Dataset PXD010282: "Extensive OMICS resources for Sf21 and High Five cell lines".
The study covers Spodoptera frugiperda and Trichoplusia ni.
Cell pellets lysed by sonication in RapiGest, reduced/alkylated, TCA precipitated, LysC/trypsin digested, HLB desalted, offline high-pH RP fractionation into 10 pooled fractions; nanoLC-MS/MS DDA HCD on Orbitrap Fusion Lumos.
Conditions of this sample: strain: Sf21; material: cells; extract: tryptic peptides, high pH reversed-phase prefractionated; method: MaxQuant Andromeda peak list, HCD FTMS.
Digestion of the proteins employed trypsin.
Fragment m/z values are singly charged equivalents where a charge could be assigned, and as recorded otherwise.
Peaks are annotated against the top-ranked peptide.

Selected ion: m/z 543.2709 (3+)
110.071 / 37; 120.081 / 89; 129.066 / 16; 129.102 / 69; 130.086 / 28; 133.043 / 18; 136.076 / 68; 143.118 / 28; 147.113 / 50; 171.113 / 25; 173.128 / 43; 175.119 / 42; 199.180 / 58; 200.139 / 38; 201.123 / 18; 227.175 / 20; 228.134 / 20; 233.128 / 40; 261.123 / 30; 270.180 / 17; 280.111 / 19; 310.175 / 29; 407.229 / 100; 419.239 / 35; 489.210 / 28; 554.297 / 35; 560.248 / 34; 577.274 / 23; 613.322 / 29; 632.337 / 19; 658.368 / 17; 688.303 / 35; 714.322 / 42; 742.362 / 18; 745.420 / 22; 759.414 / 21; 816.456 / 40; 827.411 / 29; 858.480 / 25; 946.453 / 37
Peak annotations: y1 (147.113), y2 (310.175), y3 (407.229), y4 (554.297), y5 (714.322), y6 (827.411), b4 (489.210), b5 (560.248), b6 (688.303), y1-H2O (129.102), y1-NH3 (130.086), internal LL-CO (199.180), internal LL (227.175), internal PY-CO (233.128), internal PY (261.123), imm F (120.081), imm C(cam) (133.043), imm Y (136.076)
Candidate sequences:
1. KEC(+57.02)AAQLLC(+57.02)FPYK | almost certain
Modifications: carbamidomethylation on C3 and carbamidomethylation on C9; Elemental formula: C73H114N18O20S2; Error: +0.6 ppm; Cleavages seen: 9 of 12; Order not fixed by the main ion series: K1-A4